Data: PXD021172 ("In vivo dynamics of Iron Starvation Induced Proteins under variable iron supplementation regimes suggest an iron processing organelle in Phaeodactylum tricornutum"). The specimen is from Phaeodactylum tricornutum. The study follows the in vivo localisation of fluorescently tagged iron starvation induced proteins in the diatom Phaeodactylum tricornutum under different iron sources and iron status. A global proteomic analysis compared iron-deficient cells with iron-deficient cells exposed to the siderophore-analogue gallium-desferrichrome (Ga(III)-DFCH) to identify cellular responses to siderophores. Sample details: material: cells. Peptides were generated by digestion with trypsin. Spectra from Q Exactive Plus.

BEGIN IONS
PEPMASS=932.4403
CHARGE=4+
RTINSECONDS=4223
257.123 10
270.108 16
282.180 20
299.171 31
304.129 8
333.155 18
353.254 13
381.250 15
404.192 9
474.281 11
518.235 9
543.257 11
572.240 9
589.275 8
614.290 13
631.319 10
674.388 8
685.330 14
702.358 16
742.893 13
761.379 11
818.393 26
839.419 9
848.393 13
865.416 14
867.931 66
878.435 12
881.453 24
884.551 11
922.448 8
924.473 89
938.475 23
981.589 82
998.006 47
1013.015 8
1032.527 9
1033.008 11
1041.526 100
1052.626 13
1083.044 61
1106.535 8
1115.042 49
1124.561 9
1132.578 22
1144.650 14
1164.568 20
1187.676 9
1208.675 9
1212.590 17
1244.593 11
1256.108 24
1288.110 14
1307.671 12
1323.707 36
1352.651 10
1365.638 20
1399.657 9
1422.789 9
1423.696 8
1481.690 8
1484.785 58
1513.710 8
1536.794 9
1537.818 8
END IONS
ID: INAFNAAYGTESC[+57.0215]VM[+15.9949]SFIVNRPSNE[+57.0215]PGFYLER
Certainty: 40%
Could also be: INAFNAAYGTESC[+57.0215]VM[+15.9949]SFIVNRPSNEPGFYLE[+57.0215]R, 30%; anything else, 30%
Neutral mass: 3725.732 Da
What each peak is for the leading candidate:
ion	m/z
internal-NAA	257.123
b(3)+	299.171
internal-NAF	333.155
internal-AFNA	404.192
b(5)-NH3+	543.257
b(6)-NH3+	614.290
b(6)+	631.319
b(7)-NH3+	685.330
b(7)+	702.358
y(12)++	761.379
y(13)++	818.393
b(8)-NH3+	848.393
b(8)+	865.416
y(14)++	867.931
y(7)+	881.453
b(9)+	922.448
y(15)++	924.473
y(16)++	998.006
y(17)-H2O++	1032.527
y(17)-NH3++	1033.008
y(17)++	1041.526
y(18)-CH4SO++	1083.044
y(18)-NH3++	1106.535
y(18)++	1115.042
y(19)-CH4SO++	1132.578
y(19)++	1164.568
y(20)-CH4SO++	1212.590
y(20)++	1244.593
y(21)-CH4SO++	1256.108
y(21)++	1288.110
y(11)+	1365.638